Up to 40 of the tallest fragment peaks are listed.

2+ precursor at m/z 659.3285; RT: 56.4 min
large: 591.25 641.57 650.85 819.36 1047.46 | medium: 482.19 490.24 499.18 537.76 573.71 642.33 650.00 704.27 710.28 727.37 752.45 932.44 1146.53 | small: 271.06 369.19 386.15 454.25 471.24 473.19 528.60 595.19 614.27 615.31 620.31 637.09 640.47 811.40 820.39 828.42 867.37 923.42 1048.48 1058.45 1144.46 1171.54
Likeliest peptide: GNVDIDITDDIK
Est. probability: 99%
Runners-up: n/a
Formula: C55H92N14O23 | Error: -2.7 ppm | Share of listed intensity explained: 66% | Backbone bonds with an ion: 9 of 11 | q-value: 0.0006 | Measured neutral mass: 1316.642 Da | Order not fixed by the main ion series: G1-N2
Assignments: y4 at 490.24; y5 at 591.25; y6 at 704.27; y7 at 819.36; y8 at 932.44; y9 at 1047.46; y10 at 1146.53; y10++ at 573.71; b3 at 271.06; b4 at 386.15; b5 at 499.18; b6 at 614.27; b7 at 727.37; b8 at 828.42; b10 at 1058.45; b11 at 1171.54; y4-NH3 at 473.19; b4-NH3 at 369.19; b5-NH3 at 482.19; b7-NH3 at 710.28; b8-NH3 at 811.40; a5 at 471.24; y7 iso1 at 820.39; y9 iso1 at 1048.48

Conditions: Peptides were produced with trypsin as the protease. MS/MS on LTQ Orbitrap Velos, fragmentation by CID. Fragments were measured at unit resolution, so match them within 0.5 m/z.